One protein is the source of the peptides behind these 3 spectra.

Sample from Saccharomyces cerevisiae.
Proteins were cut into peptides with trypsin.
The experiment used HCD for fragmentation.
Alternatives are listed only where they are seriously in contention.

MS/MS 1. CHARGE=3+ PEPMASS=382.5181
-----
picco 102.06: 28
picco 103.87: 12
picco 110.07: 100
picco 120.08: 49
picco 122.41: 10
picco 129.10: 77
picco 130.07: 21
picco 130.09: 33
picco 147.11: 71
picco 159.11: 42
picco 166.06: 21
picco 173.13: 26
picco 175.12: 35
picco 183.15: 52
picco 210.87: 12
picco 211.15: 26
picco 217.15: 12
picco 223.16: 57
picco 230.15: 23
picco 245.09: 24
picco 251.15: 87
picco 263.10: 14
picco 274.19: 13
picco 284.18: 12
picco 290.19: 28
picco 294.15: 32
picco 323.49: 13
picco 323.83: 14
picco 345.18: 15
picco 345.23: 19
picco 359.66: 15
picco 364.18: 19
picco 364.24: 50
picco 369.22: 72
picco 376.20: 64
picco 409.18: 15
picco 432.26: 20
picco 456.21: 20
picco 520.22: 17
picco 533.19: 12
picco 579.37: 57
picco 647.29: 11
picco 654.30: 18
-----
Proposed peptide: IHLPM(+15.99)EDM(+15.99)K
Probability correct: 98%
Fragment assignments:
| m/z | ion |
|---|---|
| 147.11 | y1 |
| 294.15 | y2 |
| 409.18 | y3 |
| 251.15 | b2 |
| 364.24 | b3 |
| 129.10 | y1-H2O |
| 130.09 | y1-NH3 |
| 230.15 | y2-CH4SO |
| 345.18 | y3-CH4SO |
| 223.16 | a2 |
| 102.06 | Imm-E |
| 110.07 | Imm-H |

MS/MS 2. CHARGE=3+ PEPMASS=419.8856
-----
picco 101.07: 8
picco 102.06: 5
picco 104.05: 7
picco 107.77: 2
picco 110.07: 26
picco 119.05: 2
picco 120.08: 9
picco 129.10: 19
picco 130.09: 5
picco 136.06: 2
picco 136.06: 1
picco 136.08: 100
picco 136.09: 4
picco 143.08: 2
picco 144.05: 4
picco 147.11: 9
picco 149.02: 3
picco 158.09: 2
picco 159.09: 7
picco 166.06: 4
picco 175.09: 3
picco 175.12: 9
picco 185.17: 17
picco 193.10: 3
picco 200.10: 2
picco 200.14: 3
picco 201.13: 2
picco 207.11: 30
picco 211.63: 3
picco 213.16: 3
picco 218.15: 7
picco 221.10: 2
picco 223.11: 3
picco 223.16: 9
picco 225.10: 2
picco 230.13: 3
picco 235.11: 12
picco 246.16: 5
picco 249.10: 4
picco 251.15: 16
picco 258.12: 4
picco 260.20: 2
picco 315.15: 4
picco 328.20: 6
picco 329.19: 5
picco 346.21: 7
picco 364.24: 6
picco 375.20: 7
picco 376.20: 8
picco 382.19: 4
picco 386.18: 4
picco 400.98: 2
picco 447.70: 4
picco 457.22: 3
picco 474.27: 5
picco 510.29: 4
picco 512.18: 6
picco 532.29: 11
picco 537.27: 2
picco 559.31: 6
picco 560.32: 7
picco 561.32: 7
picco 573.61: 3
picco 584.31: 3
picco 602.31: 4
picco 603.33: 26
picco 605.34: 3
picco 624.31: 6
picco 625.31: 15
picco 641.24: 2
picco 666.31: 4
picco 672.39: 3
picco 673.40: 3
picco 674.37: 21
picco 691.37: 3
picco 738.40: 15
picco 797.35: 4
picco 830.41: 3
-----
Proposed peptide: IHLPMEDM(+15.99)KK
Probability correct: 99%
Fragment assignments:
| m/z | ion |
|---|---|
| 147.11 | y1 |
| 211.63 | y3++ |
| 537.27 | y4 |
| 666.31 | y5 |
| 797.35 | y6 |
| 447.70 | y7++ |
| 382.19 | y9+++ |
| 251.15 | b2 |
| 364.24 | b3 |
| 129.10 | y1-H2O |
| 130.09 | y1-NH3 |
| 830.41 | y7-CH4SO |
| 223.16 | a2 |
| 102.06 | Imm-E |
| 104.05 | Imm-M |
| 110.07 | Imm-H |

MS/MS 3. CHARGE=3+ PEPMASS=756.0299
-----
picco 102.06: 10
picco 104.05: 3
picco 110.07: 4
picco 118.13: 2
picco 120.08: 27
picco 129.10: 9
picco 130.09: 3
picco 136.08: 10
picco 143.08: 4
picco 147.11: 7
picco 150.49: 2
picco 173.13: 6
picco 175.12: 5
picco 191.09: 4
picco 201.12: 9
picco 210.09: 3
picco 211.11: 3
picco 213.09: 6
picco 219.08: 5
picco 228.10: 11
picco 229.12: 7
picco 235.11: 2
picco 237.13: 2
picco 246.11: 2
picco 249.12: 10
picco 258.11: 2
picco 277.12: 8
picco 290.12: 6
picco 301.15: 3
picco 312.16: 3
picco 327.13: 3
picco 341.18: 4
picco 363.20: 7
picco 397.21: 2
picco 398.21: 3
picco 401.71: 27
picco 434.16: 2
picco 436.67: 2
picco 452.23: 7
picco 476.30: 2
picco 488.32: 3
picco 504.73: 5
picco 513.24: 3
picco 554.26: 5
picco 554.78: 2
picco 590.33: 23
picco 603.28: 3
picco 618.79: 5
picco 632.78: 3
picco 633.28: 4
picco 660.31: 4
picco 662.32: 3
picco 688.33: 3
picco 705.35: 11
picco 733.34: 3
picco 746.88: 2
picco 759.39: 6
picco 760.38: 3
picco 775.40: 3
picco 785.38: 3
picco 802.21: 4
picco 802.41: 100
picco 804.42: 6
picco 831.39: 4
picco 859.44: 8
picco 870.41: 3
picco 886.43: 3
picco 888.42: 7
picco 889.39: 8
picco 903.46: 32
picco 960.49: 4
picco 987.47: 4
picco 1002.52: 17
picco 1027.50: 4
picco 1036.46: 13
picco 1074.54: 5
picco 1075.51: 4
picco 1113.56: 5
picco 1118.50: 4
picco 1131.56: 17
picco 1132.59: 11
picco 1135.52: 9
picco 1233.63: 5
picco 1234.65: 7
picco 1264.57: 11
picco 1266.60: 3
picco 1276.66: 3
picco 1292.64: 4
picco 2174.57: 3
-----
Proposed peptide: GSTMGPDKDFVEVTPDNISTR
Probability correct: 99%
Fragment assignments:
| m/z | ion |
|---|---|
| 175.12 | y1 |
| 363.20 | y3 |
| 590.33 | y5 |
| 705.35 | y6 |
| 802.41 | y7 |
| 401.71 | y7++ |
| 903.46 | y8 |
| 452.23 | y8++ |
| 1002.52 | y9 |
| 1131.56 | y10 |
| 746.88 | y13++ |
| 246.11 | b3 |
| 434.16 | b5 |
| 1036.46 | b10 |
| 1135.52 | b11 |
| 1264.57 | b12 |
| 632.78 | b12++ |
| 688.33 | y6-NH3 |
| 785.38 | y7-NH3 |
| 886.43 | y8-NH3 |
| 1113.56 | y10-H2O |
| 859.44 | y15-H2O++ |
| 228.10 | b3-H2O |
| 436.67 | b9-NH3++ |
| 1118.50 | b11-NH3 |
| 173.13 | internal VT-CO |
| 201.12 | internal VT |
| 211.11 | internal VE-H2O |
| 213.09 | internal PD |
| 229.12 | internal VE |
| 290.12 | internal TMG |
| 327.13 | internal PDN |
| 341.18 | internal PDK |
| 398.21 | internal GPDK |
| 603.28 | internal PDKDF |
| 102.06 | Imm-E |
| 104.05 | Imm-M |
| 120.08 | Imm-F |
| 633.28 | b12++ M+1 |

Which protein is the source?
Small ribosomal subunit protein uS8m (MRPS8, Q03799).

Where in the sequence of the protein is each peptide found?
GSTMGPDKDFVEVTPDNISTR (51-71), IHLPMEDMK (99-107), IHLPMEDMKK (99-108).

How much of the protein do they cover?
The peptides cover 31 of the 155 residues, i.e. 20%.